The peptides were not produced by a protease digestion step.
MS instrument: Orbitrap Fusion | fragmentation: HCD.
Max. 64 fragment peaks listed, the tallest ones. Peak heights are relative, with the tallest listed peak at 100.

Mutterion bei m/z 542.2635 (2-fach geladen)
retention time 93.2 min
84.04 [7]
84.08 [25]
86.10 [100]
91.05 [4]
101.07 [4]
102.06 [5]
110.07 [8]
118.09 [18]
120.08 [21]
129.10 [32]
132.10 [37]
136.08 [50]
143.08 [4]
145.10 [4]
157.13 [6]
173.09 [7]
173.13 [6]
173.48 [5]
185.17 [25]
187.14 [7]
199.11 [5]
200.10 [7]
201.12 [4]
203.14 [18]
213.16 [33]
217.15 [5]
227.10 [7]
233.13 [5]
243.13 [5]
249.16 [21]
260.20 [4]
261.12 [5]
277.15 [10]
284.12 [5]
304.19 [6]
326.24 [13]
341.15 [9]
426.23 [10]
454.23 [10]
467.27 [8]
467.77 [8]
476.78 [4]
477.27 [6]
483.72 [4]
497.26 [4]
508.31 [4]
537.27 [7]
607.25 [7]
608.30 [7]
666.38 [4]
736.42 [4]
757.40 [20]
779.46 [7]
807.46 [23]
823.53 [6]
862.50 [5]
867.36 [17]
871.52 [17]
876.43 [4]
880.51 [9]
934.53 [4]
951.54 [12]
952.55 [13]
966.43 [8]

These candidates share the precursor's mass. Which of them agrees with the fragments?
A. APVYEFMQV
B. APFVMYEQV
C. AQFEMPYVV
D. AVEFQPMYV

AQFEMPYVV (C). Matches among the b and y ions: 2 for A, 2 for B, 8 for C and 2 for D.

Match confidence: 99%
Matched peaks: 136.08 imm. Y | 120.08 imm. F | 118.09 y1 | 867.36 b7 | 966.43 b8 | 84.04 imm. E-H2O | 200.10 b2 | 607.25 b5 | 608.30 y5 | 477.27 y4 | 217.15 y2 | 102.06 imm. E | 101.07 imm. Q
Probably co-isolated: VLLPEGGITAI [z=2] - 132.10 y1 | 203.14 y2 | 213.16 b2 | 304.19 y3 | 326.24 b3 | 666.38 b7 | 757.40 y8 | 779.46 b8 | 880.51 b9